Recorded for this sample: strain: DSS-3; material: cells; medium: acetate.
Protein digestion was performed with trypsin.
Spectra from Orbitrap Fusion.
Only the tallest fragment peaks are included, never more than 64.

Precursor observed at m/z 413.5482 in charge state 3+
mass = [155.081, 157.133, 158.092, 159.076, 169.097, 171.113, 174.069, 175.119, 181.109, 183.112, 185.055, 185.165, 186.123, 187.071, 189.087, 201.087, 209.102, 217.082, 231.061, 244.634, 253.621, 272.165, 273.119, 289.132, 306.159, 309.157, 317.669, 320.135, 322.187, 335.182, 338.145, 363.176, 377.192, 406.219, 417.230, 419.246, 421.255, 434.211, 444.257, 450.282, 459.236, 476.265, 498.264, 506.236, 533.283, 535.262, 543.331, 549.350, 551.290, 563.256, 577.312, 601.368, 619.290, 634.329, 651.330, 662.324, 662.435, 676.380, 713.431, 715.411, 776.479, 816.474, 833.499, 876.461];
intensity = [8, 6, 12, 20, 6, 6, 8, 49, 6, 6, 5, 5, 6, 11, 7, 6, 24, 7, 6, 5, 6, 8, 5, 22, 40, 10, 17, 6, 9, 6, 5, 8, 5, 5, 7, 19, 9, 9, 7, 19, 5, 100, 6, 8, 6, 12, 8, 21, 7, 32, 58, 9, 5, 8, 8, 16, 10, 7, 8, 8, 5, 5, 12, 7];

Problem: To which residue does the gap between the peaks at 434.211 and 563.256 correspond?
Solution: The difference is 129.045, which corresponds to glutamate (E), residue mass 129.043.

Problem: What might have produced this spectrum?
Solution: GPAHAEVTGLMR
Confidence: very strong
Lower-ranked matches: none in contention

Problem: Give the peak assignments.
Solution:
* 476.265 = y4+
* 577.312 = y5+
* 175.119 = y1+
* 306.159 = y2+
* 563.256 = b6+
* 209.102 = internal AH
* 289.132 = y2-NH3+
* 159.076 = internal TG
* 419.246 = y3+
* 662.324 = b7+
* 535.262 = a6+
* 158.092 = y1-NH3+
* 434.211 = b5+
* 363.176 = b4+
* 506.236 = internal PAHAE
* 634.329 = a7+
* 155.081 = b2+
* 676.380 = y6+
* 876.461 = y8+
* 181.109 = internal AH-CO
* 171.113 = internal GL
* 169.097 = internal PA
* 201.087 = internal AE
* 335.182 = a4+
* 320.135 = internal HAE-H2O
* 338.145 = internal HAE
* 377.192 = internal PAHA
* 459.236 = y4-NH3+
* 406.219 = a5+
Looks chimeric with: ADDTGNLVFRK, 3+, precursor 412.55. Ions: b2+ 187.071, y3+ 450.282, y4+ 549.350, y5+ 662.435, y6+ 776.479, y7+ 833.499